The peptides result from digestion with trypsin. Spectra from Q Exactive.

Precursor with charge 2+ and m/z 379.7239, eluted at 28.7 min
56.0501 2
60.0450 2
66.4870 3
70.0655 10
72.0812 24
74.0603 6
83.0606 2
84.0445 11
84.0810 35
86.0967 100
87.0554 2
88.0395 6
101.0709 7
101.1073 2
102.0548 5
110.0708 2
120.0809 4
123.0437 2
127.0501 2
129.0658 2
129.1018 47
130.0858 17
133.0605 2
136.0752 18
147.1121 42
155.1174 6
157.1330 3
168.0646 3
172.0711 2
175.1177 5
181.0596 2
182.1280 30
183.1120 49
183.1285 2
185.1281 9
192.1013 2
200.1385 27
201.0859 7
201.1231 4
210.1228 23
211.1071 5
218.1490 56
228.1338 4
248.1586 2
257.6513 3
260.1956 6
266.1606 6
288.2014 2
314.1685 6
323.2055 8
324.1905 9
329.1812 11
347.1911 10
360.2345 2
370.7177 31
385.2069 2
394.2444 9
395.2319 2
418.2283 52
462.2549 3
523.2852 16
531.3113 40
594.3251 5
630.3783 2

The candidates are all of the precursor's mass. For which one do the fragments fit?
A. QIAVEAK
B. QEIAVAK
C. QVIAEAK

Option C: QVIAEAK.

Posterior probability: 0.99
Ion assignments: 147.11 [y1], 218.15 [y2], 347.19 [y3], 418.23 [y4], 531.31 [y5], 266.16 [y5^2], 630.38 [y6], 228.13 [b2], 129.10 [y1-H2O], 130.09 [y1-NH3], 201.12 [y2-NH3], 329.18 [y3-H2O], 210.12 [b2-H2O], 211.11 [b2-NH3], 323.21 [b3-H2O], 324.19 [b3-NH3], 394.24 [b4-H2O], 395.23 [b4-NH3], 523.29 [b5-H2O], 594.33 [b6-H2O], 101.07 [a1], 200.14 [a2], 370.72 [p-H2O^2], 157.13 [IA-CO internal], 185.13 [IA internal], 201.09 [AE internal], 314.17 [IAE internal], 385.21 [IAEA internal], 72.08 [immonium V], 84.04 [immonium E-H2O], 84.08 [immonium K-NH3], 86.10 [immonium L/I], 101.11 [immonium K], 102.05 [immonium E]